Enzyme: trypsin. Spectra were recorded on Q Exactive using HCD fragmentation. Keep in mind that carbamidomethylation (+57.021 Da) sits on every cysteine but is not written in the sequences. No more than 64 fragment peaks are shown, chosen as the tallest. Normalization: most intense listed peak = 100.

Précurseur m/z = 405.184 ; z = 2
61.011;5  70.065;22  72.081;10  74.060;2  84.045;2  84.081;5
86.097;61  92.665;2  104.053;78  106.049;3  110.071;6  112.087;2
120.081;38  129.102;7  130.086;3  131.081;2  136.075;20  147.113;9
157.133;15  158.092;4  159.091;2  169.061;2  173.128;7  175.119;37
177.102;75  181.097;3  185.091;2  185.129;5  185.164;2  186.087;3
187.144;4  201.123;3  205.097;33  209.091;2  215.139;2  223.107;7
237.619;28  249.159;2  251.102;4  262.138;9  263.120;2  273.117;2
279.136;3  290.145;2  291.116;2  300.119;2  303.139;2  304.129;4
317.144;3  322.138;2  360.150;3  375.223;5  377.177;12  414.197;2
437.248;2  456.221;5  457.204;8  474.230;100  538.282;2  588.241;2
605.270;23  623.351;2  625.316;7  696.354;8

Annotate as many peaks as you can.
| m/z | ion |
|---|---|
| 175.119 | y1 |
| 290.145 | y2 |
| 377.177 | y3 |
| 474.230 | y4 |
| 237.619 | y4++ |
| 605.270 | y5 |
| 303.139 | y5++ |
| 205.097 | b2 |
| 158.092 | y1-NH3 |
| 273.117 | y2-NH3 |
| 360.150 | y3-NH3 |
| 456.221 | y4-H2O |
| 457.204 | y4-NH3 |
| 588.241 | y5-NH3 |
| 177.102 | a2 |
| 185.091 | int(PS) |
| 300.119 | int(PSD) |
| 70.065 | imm(P) |
| 104.053 | imm(M) |
| 112.087 | imm(R-NH3) |
| 120.081 | imm(F) |

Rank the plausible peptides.
GFMPSDR (almost certain, 99%)

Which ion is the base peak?
What appears at m/z 474.230 is y4, namely the last 4 residues (PSDR), charge 1+.

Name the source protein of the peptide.
Alpha-amylase 1A (AMY1A, P0DUB6), residues 300 to 306; it is shared, with other genes numbering 1.